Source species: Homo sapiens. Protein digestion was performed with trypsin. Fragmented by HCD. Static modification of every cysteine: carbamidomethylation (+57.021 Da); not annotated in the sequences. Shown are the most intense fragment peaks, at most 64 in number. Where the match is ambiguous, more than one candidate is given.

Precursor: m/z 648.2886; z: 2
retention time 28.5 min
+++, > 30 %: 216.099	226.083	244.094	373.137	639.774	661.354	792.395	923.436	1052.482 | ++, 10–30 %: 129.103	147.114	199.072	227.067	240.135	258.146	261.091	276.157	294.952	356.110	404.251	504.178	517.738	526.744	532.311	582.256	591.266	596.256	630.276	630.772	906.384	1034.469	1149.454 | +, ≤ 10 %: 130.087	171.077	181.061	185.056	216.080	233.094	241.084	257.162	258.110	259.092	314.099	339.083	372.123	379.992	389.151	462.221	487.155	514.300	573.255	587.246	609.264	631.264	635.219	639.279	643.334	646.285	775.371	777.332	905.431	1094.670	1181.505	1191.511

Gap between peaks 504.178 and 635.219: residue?
Between the peaks lies a gap of 131.041, matching methionine (M), for which the residue mass is 131.040.

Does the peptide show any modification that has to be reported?
No, none.

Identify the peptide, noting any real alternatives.
NEEMMEQKEK
Assignment confidence: 99%
Next best: nothing close

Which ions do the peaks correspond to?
[(129.103, "y1-18"), (130.087, "y1-17"), (147.114, "y1"), (216.099, "a2"), (226.083, "b2-18"), (227.067, "b2-17"), (233.094, "int EM-28"), (241.084, "int EE-18"), (244.094, "b2"), (257.162, "int QK"), (258.110, "int EQ"), (258.146, "y2-18"), (259.092, "int EE"), (261.091, "int EM"), (276.157, "y2"), (356.110, "b3-17"), (373.137, "b3"), (389.151, "int MEQ"), (404.251, "y3"), (462.221, "y7(2+)"), (487.155, "b4-17"), (504.178, "b4"), (514.300, "y4-18"), (517.738, "y8-18(2+)"), (526.744, "y8(2+)"), (532.311, "y4"), (582.256, "y9-18(2+)"), (591.266, "y9(2+)"), (635.219, "b5"), (639.279, "p-18(2+)"), (639.774, "p-17(2+)"), (661.354, "y5"), (775.371, "y6-17"), (792.395, "y6"), (905.431, "y7-18"), (923.436, "y7"), (1034.469, "y8-18"), (1052.482, "y8"), (1149.454, "b9")]